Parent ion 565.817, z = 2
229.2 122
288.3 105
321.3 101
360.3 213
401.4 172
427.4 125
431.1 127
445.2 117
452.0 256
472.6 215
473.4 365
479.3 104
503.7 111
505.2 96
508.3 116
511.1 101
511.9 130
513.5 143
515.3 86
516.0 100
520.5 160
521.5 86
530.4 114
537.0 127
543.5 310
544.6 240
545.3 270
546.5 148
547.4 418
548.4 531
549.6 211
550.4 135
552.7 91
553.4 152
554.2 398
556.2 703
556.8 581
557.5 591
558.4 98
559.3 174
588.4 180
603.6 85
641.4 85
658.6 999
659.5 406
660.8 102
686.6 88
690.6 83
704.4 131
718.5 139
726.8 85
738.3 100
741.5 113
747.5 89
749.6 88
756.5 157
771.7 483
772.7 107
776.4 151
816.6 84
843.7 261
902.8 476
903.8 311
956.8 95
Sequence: LDMLDAALLR [0.99]
Mods: none | Formula: C49H87N13O15S | Theoretical neutral mass: 1129.6165 Da | Share of listed intensity explained: 39% | Bond coverage: 8 of 9 | Residues whose order the peaks leave open: L1-D2
Peak annotations:
288.3	y2
401.4	y3
472.6	y4
543.5	y5
658.6	y6
771.7	y7
902.8	y8
452.0	y8^2
229.2	b2
360.3	b3
473.4	b4
588.4	b5
843.7	b8
956.8	b9
556.8	prec-H2O^2
772.7	y7+i
903.8	y8+i

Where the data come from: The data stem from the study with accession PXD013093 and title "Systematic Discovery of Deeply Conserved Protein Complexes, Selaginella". Sampled organism(s): Selaginella moellendorffii. Cleavage enzyme: trypsin. These spectra were measured on Orbitrap Fusion Lumos. Low-resolution MS/MS; allow 0.5 m/z on fragment masses.